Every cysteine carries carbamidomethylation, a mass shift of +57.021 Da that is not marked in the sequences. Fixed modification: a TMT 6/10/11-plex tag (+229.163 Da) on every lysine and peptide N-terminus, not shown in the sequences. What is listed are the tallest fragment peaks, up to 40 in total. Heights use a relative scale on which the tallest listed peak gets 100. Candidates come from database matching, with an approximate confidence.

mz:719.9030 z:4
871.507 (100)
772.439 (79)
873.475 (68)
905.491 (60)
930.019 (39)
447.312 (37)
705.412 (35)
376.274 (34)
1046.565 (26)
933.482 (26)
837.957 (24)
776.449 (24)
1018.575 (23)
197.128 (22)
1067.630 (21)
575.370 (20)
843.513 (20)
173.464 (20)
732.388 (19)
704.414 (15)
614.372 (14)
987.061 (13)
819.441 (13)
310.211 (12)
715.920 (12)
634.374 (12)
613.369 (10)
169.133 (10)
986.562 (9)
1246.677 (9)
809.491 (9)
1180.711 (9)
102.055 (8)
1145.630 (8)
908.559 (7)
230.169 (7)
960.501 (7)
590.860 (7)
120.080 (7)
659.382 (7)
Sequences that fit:
1) YLAGAAELIAEDLKDISIEVER (0.99)
PTMs: only the fixed ones
Theoretical neutral mass: 2875.5948 Da
Bond coverage: 11 of 21
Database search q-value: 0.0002
From protein: Fatty acid synthase subunit beta (CTHT_0037750, G0S867)
Protein positions: 443-464
Protein's organism: Chaetomium thermophilum
Order not fixed by the main ion series: Y1-G4, E11-D12, D15-I16, S17-R22
Explained peaks:
871.507 (100) (unassigned)
772.439 (79) (unassigned)
873.475 (68) (y(13)²⁺)
905.491 (60) (b(7))
930.019 (39) (y(14)²⁺)
447.312 (37) (unassigned)
705.412 (35) (b(5))
376.274 (34) (unassigned)
1046.565 (26) (unassigned)
933.482 (26) (unassigned)
837.957 (24) (y(12)²⁺)
776.449 (24) (b(6))
1018.575 (23) (b(8))
197.128 (22) (unassigned)
1067.630 (21) (unassigned)
575.370 (20) (unassigned)
843.513 (20) (unassigned)
173.464 (20) (unassigned)
732.388 (19) (y(6))
704.414 (15) (unassigned)
614.372 (14) (unassigned)
987.061 (13) (y(15)²⁺ isotope)
819.441 (13) (unassigned)
310.211 (12) (unassigned)
715.920 (12) (y(10)²⁺)
634.374 (12) (b(4))
613.369 (10) (unassigned)
169.133 (10) (unassigned)
986.562 (9) (y(15)²⁺)
1246.677 (9) (unassigned)
809.491 (9) (unassigned)
1180.711 (9) (unassigned)
102.055 (8) (imm(E))
1145.630 (8) (unassigned)
908.559 (7) (unassigned)
230.169 (7) (tag ion)
960.501 (7) (y(8))
590.860 (7) (unassigned)
120.080 (7) (unassigned)
659.382 (7) (y(9)²⁺)

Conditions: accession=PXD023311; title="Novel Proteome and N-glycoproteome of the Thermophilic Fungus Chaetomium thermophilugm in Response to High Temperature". This sample is of Thermochaetoides thermophila origin. Enzyme: trypsin. Data were collected with HCD fragmentation on Q Exactive Plus.